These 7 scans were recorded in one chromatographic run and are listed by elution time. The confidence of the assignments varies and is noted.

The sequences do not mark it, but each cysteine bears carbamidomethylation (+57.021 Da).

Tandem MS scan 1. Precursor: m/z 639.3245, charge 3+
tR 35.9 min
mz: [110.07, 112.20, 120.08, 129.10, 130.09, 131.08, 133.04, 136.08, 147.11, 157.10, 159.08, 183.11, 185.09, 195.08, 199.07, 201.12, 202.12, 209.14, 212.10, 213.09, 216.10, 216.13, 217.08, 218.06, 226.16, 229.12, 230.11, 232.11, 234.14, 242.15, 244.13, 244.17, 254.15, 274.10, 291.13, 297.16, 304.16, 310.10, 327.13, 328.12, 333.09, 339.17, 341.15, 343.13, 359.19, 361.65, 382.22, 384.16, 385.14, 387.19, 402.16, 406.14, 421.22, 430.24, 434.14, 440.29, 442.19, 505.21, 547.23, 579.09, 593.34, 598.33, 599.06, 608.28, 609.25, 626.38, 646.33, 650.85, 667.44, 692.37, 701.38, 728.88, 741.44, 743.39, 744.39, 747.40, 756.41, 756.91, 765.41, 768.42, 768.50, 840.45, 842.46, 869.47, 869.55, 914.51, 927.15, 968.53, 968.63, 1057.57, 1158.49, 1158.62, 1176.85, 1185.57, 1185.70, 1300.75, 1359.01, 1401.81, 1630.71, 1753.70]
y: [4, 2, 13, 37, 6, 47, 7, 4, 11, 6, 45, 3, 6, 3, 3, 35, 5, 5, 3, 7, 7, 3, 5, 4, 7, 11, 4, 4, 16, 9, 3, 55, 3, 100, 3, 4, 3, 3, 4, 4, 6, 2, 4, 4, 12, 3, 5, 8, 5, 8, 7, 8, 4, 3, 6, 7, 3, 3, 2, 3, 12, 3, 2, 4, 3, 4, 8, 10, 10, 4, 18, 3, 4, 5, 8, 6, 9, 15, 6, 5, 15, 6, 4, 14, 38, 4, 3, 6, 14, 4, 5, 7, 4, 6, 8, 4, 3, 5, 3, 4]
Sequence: SADLQTN(deam)GCVTTARPVPK - 90%
Monoisotopic mass: 1914.9469 Da
Explained intensity: 40%
Protein: Arsenite methyltransferase (AS3MT, Q9HBK9)
Taxon: Homo sapiens
Peak identities: 129.10: y1-H2O | 130.09: y1-NH3 | 131.08: a2 | 133.04: imm(C(cam)) | 147.11: y1 | 159.08: b2 | 226.16: y2-H2O | 244.17: y2 | 274.10: b3 | 333.09: internal-N(deam)GC | 359.19: a4 | 387.19: b4 | 402.16: internal-QTN(deam)G | 430.24: internal-TTAR | 434.14: internal-TN(deam)GC | 440.29: y4

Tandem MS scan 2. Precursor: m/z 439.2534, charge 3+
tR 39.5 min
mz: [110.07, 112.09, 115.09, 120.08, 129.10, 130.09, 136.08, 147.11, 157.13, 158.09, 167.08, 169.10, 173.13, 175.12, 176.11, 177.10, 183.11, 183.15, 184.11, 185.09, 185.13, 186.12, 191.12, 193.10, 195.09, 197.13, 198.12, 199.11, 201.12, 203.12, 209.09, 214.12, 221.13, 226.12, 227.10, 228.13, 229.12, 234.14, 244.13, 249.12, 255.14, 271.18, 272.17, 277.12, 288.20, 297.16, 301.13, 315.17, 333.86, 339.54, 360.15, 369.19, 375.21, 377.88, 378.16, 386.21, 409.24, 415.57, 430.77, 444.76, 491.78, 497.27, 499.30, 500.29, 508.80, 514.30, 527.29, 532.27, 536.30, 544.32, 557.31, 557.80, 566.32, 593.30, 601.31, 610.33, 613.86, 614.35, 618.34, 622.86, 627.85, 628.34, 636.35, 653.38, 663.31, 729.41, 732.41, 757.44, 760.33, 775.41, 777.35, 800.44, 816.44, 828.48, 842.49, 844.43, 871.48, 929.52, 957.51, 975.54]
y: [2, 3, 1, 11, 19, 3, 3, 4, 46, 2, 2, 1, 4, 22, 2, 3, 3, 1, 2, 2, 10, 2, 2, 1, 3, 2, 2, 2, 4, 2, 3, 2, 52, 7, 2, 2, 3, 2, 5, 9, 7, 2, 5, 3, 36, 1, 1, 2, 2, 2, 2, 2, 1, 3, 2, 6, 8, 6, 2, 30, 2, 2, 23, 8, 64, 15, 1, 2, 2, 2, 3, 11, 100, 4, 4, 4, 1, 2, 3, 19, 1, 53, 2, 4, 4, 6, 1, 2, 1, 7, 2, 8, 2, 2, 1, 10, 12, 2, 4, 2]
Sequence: ALDKAFRPELR - 99%
Monoisotopic mass: 1314.7408 Da
Explained intensity: 65%
Protein: 3 beta-hydroxysteroid dehydrogenase/Delta 5-->4-isomerase type 2 (HSD3B2, P26439)
Taxon: Homo sapiens
Peak identities: 112.09: imm(R-NH3) | 120.08: imm(F) | 157.13: a2 | 158.09: y1-NH3 | 175.12: y1 | 185.13: b2 | 199.11: internal-PE-CO | 201.12: internal-LD-CO | 209.09: internal-PE-H2O | 227.10: internal-PE | 229.12: internal-LD | 244.13: internal-DK | 271.18: y2-NH3 | 288.20: y2 | 315.17: b6-NH3²⁺ | 339.54: y8³⁺ | 375.21: internal-AFR | 377.88: y9³⁺ | 409.24: y6²⁺ | 415.57: y10³⁺ | 444.76: y7²⁺ | 497.27: y4-NH3 | 500.29: y8-NH3²⁺ | 508.80: y8²⁺ | 514.30: y4 | 557.31: y9-H2O²⁺ | 557.80: y9-NH3²⁺ | 566.32: y9²⁺ | 613.86: y10-H2O²⁺ | 614.35: y10-NH3²⁺ | 622.86: y10²⁺ | 628.34: b6-H2O | 653.38: y5-NH3 | 800.44: y6-NH3 | 871.48: y7-NH3

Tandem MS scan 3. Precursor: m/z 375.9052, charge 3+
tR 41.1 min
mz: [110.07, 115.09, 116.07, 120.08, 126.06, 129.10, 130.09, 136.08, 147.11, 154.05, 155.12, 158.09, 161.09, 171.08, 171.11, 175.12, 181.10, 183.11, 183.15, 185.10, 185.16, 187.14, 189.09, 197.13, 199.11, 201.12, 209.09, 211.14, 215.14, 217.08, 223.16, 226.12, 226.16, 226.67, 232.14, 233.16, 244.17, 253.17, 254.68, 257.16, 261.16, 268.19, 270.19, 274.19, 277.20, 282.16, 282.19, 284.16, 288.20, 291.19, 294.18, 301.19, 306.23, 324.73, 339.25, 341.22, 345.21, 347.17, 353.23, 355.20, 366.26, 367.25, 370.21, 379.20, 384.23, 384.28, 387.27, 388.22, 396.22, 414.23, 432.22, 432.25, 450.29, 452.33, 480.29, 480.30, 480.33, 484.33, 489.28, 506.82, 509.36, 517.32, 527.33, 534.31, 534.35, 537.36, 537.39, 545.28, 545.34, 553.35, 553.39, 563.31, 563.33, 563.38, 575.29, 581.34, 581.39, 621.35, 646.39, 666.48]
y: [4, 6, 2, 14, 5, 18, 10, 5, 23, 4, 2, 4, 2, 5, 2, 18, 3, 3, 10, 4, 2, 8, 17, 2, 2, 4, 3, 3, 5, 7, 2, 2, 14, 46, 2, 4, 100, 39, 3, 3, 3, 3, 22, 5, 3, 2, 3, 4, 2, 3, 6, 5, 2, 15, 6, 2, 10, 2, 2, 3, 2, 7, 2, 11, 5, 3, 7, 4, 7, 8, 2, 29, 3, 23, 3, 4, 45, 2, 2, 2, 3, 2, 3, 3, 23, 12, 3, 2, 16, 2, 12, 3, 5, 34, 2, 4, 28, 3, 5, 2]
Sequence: LRPLTLSTPK - 99%
Monoisotopic mass: 1124.6917 Da
Explained intensity: 52%
Protein: Mannose-1-phosphate guanylyltransferase catalytic subunit beta (GMPPB, Q9Y5P6)
Taxon: Homo sapiens
Peak identities: 129.10: y1-H2O | 130.09: y1-NH3 | 147.11: y1 | 161.09: internal-ST-CO | 171.08: internal-ST-H2O | 171.11: internal-TP-CO | 175.12: b3-H2O²⁺ | 181.10: internal-TP-H2O | 183.11: internal-LS-H2O | 183.15: internal-PL-CO | 187.14: internal-LT-CO | 189.09: internal-ST | 197.13: internal-LT-H2O | 199.11: internal-TP | 201.12: internal-LS | 211.14: internal-PL | 215.14: internal-LT | 226.16: y2-H2O | 244.17: y2 | 253.17: b2-NH3 | 270.19: b2 | 282.19: b5-H2O²⁺ | 291.19: b5²⁺ | 339.25: a3 | 345.21: y3 | 367.25: b3 | 414.23: y4-H2O | 432.25: y4 | 452.33: a4 | 480.33: b4

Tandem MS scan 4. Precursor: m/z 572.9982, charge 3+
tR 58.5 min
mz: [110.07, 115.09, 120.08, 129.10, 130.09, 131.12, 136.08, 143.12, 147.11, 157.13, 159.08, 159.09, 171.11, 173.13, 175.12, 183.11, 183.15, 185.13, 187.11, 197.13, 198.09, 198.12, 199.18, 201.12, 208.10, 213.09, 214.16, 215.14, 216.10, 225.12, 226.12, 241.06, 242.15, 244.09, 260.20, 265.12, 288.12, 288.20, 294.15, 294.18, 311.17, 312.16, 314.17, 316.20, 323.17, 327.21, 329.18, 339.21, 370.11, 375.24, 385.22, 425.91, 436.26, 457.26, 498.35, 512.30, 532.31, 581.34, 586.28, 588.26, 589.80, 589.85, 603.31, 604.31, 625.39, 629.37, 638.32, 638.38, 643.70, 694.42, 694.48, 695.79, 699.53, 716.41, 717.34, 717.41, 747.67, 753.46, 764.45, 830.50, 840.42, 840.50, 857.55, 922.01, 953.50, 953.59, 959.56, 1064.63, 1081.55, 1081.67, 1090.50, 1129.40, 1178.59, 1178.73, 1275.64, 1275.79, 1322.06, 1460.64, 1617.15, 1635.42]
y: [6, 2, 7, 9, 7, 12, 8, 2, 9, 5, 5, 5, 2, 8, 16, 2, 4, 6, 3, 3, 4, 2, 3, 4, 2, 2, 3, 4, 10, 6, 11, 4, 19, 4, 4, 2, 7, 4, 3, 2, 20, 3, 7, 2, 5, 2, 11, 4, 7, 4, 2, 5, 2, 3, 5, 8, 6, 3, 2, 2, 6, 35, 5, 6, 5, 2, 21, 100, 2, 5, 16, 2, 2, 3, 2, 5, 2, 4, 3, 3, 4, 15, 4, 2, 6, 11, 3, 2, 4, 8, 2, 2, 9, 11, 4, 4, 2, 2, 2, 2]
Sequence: IQSIPPQLSQLHSLR - 90%
Monoisotopic mass: 1715.9683 Da
Explained intensity: 16%
Protein: Leucine-rich repeat-containing protein 58 (LRRC58, Q96CX6)
Taxon: Homo sapiens
Peak identities: 110.07: imm(H) | 175.12: y1 | 214.16: a2 | 225.12: b2-NH3 | 242.15: b2 | 288.20: y2 | 311.17: b3-H2O | 312.16: b3-NH3 | 329.18: b3 | 375.24: y3 | 512.30: y4 | 532.31: y9-H2O²⁺

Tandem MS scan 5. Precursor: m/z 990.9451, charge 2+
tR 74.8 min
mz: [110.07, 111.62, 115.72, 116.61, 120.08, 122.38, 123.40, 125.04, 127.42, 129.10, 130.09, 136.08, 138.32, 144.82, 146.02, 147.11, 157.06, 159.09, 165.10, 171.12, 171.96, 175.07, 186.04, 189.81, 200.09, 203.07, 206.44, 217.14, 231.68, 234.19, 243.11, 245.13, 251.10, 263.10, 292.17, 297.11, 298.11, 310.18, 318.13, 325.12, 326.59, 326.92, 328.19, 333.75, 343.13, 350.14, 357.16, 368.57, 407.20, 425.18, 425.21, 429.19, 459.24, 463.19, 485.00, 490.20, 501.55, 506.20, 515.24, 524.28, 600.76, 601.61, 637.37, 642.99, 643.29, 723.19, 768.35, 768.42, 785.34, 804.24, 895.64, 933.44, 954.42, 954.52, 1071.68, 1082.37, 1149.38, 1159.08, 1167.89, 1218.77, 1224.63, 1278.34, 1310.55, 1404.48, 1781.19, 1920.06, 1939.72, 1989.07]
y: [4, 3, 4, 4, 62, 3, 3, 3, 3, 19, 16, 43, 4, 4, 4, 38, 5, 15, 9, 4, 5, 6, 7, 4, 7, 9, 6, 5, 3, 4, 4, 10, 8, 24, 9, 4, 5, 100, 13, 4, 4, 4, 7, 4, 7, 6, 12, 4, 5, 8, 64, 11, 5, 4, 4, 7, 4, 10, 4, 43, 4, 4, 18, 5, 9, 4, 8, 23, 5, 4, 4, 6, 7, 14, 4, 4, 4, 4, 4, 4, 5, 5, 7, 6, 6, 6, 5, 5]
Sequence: FN(deam)SGTYNNQWMIVDYK - 90%
Monoisotopic mass: 1979.8724 Da
Explained intensity: 58%
Protein: Putative phospholipase B-like 2 (PLBD2, Q8NHP8)
Taxon: Homo sapiens
Peak identities: 120.08: imm(F) | 129.10: y1-H2O | 130.09: y1-NH3 | 136.08: imm(Y) | 147.11: y1 | 159.09: imm(W) | 175.07: internal-N(deam)S-CO | 203.07: internal-N(deam)S | 217.14: internal-MI-CO | 243.11: internal-NQ | 245.13: internal-MI | 263.10: b2 | 292.17: y2-H2O | 310.18: y2 | 318.13: internal-WM | 328.19: internal-IVD | 350.14: b3 | 357.16: internal-NNQ | 407.20: y3-H2O | 425.21: y3 | 490.20: b5-H2O | 524.28: y4

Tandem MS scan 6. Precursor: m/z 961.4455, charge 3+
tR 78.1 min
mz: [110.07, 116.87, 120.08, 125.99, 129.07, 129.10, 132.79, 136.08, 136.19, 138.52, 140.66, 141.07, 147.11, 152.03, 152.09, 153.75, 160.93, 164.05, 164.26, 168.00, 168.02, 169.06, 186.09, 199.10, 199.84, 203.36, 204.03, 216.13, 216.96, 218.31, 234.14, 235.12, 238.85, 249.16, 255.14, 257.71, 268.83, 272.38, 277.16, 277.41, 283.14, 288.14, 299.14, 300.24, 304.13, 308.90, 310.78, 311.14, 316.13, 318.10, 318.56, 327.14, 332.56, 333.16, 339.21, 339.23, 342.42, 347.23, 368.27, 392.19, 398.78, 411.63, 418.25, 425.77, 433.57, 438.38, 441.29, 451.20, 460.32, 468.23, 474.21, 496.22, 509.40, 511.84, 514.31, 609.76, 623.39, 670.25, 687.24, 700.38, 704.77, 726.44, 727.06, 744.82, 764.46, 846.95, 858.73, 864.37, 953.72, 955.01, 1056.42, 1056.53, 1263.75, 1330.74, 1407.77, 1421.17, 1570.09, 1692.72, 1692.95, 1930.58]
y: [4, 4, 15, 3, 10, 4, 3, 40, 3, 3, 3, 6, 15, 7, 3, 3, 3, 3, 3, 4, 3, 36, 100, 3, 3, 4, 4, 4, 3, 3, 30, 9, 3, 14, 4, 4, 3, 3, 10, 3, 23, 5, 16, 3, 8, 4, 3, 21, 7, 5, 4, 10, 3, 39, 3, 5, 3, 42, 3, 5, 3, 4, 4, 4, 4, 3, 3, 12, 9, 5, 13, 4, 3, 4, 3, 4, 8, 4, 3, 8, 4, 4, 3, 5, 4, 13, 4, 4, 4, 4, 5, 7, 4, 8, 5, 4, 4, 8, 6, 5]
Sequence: GQFYYISDDTPHQSYDN(deam)LNYILSK - 35% or GQFYYISDDTPHQSYDNLN(deam)YILSK - 25% or GQFYYISDDTPHQ(deam)SYDNLNYILSK - 25%
Protein: 3 beta-hydroxysteroid dehydrogenase/Delta 5-->4-isomerase type 2 (HSD3B2, P26439)
Taxon: Homo sapiens
Peak identities for the first candidate: 120.08: imm(F) | 129.10: y1-H2O | 136.08: imm(Y) | 147.11: y1 | 169.06: b2-NH3 | 186.09: b2 | 216.13: y2-H2O | 234.14: y2 | 235.12: internal-PH | 249.16: internal-YI-CO | 277.16: internal-YI | 283.14: internal-FY-CO | 299.14: internal-YY-CO | 311.14: internal-FY | 316.13: b3-NH3 | 318.10: internal-SDD | 327.14: internal-YY | 333.16: b3 | 347.23: y3 | 460.32: y4 | 496.22: b4

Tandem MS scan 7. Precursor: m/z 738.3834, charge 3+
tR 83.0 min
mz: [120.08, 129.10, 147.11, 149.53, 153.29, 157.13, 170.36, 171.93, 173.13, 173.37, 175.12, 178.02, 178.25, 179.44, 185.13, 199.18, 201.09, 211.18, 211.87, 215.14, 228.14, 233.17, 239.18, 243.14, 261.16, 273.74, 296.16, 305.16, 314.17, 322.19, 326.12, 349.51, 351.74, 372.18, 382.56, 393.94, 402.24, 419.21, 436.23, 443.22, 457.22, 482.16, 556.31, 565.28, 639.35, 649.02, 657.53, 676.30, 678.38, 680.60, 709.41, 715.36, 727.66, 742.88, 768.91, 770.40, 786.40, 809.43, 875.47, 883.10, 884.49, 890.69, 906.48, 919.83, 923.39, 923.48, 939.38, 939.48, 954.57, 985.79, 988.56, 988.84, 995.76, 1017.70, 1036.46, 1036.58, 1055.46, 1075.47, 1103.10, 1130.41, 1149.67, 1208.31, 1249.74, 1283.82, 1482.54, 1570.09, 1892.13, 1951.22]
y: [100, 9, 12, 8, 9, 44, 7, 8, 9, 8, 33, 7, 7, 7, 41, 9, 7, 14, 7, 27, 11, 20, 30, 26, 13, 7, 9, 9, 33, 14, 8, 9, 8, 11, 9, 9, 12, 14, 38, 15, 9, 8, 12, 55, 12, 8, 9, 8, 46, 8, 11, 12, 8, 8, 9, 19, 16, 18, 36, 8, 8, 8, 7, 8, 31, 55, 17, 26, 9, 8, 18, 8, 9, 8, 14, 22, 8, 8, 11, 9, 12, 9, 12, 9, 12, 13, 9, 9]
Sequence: IAELEMTIFLINM(ox)LENFR - 65% or IAELEM(ox)TIFLINMLENFR - 25%
Protein: Cholesterol side-chain cleavage enzyme, mitochondrial (CYP11A1, P05108)
Taxon: Homo sapiens
Peak identities for the first candidate: 120.08: imm(F) | 157.13: a2 | 175.12: y1 | 185.13: b2 | 296.16: b3-H2O | 305.16: y2-NH3 | 314.17: b3 | 322.19: y2 | 372.18: internal-ELE | 419.21: y3-NH3 | 436.23: y3 | 443.22: internal-AELE

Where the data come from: Biological source: Homo sapiens. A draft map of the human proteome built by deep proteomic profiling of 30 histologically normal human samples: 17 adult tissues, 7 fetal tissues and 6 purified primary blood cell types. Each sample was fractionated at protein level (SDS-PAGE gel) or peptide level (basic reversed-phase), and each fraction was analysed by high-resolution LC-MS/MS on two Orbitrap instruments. The enzyme used for digestion was trypsin. Peptide fragmentation: HCD.